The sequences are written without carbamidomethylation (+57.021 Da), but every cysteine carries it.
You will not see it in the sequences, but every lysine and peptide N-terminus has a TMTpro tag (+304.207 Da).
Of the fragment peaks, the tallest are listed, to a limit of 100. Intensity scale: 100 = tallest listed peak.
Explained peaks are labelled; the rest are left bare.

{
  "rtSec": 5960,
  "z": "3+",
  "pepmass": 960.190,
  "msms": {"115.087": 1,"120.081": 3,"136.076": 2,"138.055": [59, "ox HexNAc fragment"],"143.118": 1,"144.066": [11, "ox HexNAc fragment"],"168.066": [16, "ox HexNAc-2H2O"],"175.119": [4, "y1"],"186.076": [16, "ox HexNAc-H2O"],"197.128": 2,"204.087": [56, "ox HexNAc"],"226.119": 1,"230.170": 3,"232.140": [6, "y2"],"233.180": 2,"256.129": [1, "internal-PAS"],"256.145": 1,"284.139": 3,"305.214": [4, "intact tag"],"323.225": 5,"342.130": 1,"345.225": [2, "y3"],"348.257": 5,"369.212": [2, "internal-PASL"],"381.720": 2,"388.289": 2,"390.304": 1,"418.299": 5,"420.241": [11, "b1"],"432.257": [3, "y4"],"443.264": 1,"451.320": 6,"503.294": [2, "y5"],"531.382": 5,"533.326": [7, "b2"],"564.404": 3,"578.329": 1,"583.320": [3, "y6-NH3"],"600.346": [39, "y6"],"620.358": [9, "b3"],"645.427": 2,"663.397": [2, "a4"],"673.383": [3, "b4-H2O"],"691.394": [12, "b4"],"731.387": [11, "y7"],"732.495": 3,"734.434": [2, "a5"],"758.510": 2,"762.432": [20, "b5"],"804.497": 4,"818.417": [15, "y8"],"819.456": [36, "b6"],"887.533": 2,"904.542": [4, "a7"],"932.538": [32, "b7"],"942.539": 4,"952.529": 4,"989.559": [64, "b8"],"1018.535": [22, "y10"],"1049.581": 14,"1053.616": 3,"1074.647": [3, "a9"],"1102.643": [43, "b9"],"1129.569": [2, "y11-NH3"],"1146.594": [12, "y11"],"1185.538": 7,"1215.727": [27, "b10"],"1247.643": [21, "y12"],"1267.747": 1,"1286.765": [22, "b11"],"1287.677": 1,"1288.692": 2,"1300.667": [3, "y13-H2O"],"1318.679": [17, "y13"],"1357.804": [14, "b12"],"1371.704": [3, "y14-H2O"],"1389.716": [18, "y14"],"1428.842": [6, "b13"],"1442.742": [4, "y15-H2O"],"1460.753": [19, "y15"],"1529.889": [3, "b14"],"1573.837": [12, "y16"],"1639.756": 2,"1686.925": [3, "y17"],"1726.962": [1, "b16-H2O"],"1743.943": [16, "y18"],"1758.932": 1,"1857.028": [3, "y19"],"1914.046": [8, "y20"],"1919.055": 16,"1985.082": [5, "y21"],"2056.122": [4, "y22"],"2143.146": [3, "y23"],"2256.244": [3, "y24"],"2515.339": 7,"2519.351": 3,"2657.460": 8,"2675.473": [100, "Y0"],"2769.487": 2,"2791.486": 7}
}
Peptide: DLSAAGIGLLAAATQSLSMPASLGR + O-linked sugar of composition HexNAc1 (+203.079 Da) (site open) (90%)

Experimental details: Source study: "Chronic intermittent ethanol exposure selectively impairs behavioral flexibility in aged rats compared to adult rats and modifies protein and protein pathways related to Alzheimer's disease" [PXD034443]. Species sampled: Rattus norvegicus. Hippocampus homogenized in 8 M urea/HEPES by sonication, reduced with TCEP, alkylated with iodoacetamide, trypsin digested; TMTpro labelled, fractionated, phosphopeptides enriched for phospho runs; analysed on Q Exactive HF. Conditions of this sample: material: hippocampus; time: aged (70 weeks old at start); tmt mix: ethanol gavage and water gavage rats; fraction: 5. Protein cleavage by trypsin. Data acquired on Q Exactive HF.